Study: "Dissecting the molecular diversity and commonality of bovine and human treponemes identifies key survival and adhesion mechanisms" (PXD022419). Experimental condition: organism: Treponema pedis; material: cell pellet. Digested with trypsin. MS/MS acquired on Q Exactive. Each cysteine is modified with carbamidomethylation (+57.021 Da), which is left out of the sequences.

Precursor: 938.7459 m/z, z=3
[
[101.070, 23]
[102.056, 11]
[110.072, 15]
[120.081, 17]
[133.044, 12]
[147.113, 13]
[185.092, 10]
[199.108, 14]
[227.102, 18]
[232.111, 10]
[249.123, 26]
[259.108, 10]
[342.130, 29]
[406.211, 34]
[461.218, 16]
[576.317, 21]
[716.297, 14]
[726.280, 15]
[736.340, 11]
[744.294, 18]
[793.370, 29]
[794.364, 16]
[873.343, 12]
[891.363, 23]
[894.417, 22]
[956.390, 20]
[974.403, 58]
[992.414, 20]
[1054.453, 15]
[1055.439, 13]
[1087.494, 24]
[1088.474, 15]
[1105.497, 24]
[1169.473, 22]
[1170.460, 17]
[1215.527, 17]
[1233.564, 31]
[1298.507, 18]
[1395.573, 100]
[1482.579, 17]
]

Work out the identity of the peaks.
imm(Q) 101.070
a1 102.056
imm(H) 110.072
imm(F) 120.081
imm(C(cam)) 133.044
y1 147.113
SP internal 185.092
PE-28 internal 199.108
PE internal 227.102
a2 249.123
b2-18 259.108
PED internal 342.130
y3 406.211
y5 576.317
a6 716.297
b6-18 726.280
y6 736.340
b6 744.294
y7 793.370
b7-18 873.343
b7 891.363
y8 894.417
b8-18 974.403
b8 992.414
y9 1054.453
b9-18 1087.494
b9-17 1088.474
b9 1105.497
y10 1169.473
b10-18 1215.527
b10 1233.564
y11 1298.507
y12 1395.573

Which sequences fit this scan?
EFENSHFTIQVSPEDCTGCGLCVK 99%

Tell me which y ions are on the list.
y1, y3, y5, y6, y7, y8, y9, y10, y11 and y12.

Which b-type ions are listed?
b6, b7, b8, b9 and b10.

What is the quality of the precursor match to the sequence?
m/z calculated: 938.7438. Resulting error: +2.3 ppm.